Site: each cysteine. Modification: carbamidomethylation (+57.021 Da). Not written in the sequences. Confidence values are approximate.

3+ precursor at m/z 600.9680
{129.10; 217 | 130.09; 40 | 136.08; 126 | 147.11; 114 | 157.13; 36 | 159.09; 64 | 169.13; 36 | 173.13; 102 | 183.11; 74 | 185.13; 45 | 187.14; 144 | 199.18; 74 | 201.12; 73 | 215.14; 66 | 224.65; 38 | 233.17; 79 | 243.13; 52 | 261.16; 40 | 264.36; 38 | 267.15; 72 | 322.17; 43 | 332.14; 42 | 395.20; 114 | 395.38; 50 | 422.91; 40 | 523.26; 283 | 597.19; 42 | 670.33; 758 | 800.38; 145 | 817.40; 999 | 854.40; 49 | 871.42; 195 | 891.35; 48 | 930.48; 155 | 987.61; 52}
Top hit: GEKDAGLEALFFQYGR
Assignment confidence: 90%
Mods: none | Precursor mass error: -1.2 ppm | Matched intensity: 68% | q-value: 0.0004 | Source protein: Candidate alpha-L-fucosidase Glycoside hydrolase family 95 (Fjoh_3112, A5FF87) | Location: 351-366 | Protein's organism: Flavobacterium johnsoniae | Observed mass: 1799.882 Da | Stretches of unproven order: G1-E8, Y14-R16
Fragment annotation: 395.20: y3, 523.26: y4, 670.33: y5, 817.40: y6, 930.48: y7, 800.38: b8, 871.42: b9, 157.13: int(AL-CO), 185.13: int(AL), 215.14: int(LE-CO), 233.17: int(LF-CO), 243.13: int(LE), 261.16: int(LF), 136.08: immonium Y

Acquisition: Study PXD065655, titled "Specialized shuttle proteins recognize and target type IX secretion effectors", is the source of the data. Sample source (organism): Flavobacterium johnsoniae. Sample details: strain: CJ1827 (streptomycin-resistant derivative of ATCC 17061); material: cell lysate; medium: Casitone Yeast Extract (CYE); extract: anti-GFP co-immunoprecipitation after DSSO cross-linking. Peptides were generated by digestion with trypsin. Source instrument: Q Exactive Plus. The software merged each recognised isotope cluster into one peak at charge 1.